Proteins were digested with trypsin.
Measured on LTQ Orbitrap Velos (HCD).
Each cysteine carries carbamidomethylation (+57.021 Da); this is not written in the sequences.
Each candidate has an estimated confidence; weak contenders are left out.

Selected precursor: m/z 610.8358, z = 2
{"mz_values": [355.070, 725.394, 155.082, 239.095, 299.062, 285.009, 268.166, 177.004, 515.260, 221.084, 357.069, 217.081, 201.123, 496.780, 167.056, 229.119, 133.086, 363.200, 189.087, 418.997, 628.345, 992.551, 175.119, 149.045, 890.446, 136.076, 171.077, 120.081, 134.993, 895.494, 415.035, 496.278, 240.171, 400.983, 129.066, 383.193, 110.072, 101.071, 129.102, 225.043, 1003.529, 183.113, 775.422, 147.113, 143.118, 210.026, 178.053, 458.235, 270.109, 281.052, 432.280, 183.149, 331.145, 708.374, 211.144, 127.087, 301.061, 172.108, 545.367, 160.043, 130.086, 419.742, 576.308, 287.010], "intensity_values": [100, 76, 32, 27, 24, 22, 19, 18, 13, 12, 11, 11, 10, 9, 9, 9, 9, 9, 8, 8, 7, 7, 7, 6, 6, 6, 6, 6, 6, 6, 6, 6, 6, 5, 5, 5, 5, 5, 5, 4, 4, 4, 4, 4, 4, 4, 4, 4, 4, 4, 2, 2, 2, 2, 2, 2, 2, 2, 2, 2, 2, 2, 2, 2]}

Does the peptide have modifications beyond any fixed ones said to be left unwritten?
Negative.

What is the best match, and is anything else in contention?
LDPGLPLGPGER (confidence 99%)

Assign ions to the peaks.
y1	175.119
y4	458.235
y5	515.260
y6	628.345
y7	725.394
y7^2+	363.200
y8^2+	419.742
y9	895.494
y10	992.551
y10^2+	496.780
b2	229.119
b4	383.193
b5	496.278
y7-NH3	708.374
a2	201.123
internal PGL	268.166
internal DPG	270.109

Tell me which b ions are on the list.
b2, b4 and b5.

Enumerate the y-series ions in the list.
y1, y4, y5, y6, y7, y8, y9 and y10.